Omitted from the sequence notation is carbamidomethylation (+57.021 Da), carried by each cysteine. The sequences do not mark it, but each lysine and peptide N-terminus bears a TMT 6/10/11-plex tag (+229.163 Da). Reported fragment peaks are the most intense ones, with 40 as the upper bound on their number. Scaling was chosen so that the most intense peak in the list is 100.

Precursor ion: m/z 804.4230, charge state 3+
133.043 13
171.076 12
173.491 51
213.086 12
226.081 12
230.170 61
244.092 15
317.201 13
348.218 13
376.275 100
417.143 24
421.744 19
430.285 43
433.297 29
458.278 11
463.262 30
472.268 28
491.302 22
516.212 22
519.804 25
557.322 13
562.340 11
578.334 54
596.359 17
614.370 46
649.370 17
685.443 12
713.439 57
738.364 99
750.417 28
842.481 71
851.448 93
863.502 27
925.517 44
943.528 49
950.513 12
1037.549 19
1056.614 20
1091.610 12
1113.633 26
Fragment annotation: immonium C(cam) 133.043 | intact tag 230.170 | b1 317.201 | y1 376.275 | b2 430.285 | y2 491.302 | y3 578.334 | b4-H2O 596.359 | b4 614.370 | a5 685.443 | b5 713.439 | y4 738.364 | b6 842.481 | y5 851.448 | b7-H2O 925.517 | b7 943.528 | y6 950.513 | y7 1037.549 | b8 1056.614 | b9 1113.633
Call: SLPSVETLGCTSVICSDK (0.99)
Precursor error: -0.7 ppm | Matched intensity: 68% | Bonds covered: 15 of 17 | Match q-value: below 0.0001 | Order not fixed by the main ion series: P3-S4, C10-T11

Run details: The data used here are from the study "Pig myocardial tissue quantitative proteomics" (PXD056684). Sample origin: Sus scrofa domesticus. Sample details: strain: Large White; material: myocardial tissue. Protease: trypsin. Note that the data were acquired on Orbitrap Fusion with HCD fragmentation.